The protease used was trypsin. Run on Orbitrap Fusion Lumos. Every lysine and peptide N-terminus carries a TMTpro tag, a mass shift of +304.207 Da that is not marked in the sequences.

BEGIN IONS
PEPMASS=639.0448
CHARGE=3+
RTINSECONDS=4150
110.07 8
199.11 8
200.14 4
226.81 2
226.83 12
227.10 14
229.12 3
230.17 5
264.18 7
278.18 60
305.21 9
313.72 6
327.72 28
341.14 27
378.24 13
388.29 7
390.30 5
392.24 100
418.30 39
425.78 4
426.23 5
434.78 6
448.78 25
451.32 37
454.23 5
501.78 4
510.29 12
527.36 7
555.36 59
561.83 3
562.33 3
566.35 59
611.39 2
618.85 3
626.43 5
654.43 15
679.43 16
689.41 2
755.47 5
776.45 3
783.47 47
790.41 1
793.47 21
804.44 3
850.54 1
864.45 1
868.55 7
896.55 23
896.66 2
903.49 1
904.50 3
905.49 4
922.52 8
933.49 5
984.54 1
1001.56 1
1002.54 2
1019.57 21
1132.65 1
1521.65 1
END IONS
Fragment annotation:
  392.24 b4++
  278.18 b2++
  566.35 y2
  555.36 b2
  783.47 b4
  418.30 b1
  451.32 y1
  327.72 b3++
  341.14 internal PEN
  448.78 b5++
  896.55 b5
  793.47 y4
  1019.57 y6
  679.43 y3
  654.43 b3
  227.10 internal PE
  510.29 y6++
  305.21 tag ion
  922.52 y5
  110.07 imm. H
  199.11 internal PE-CO
  527.36 a2
  868.55 a5
  390.30 a1
  755.47 a4
  454.23 internal LPEN
  626.43 a3
  905.49 y5-NH3
  501.78 y6-NH3++
  562.33 b7++ isotope
  618.85 b8++
  229.12 internal VE
  904.50 y5-H2O
  561.83 b7++
  776.45 y4-NH3
  1002.54 y6-NH3
  1132.65 y7
  1001.56 y6-H2O
Potential peptides:
* LHVELPENIDK, confident, 99%
Monoisotopic mass: 1914.1072 Da
Precursor mass error: +2.8 ppm
Explained intensity: 88%
Cleavages seen: 10 of 10
Stretches of unproven order: none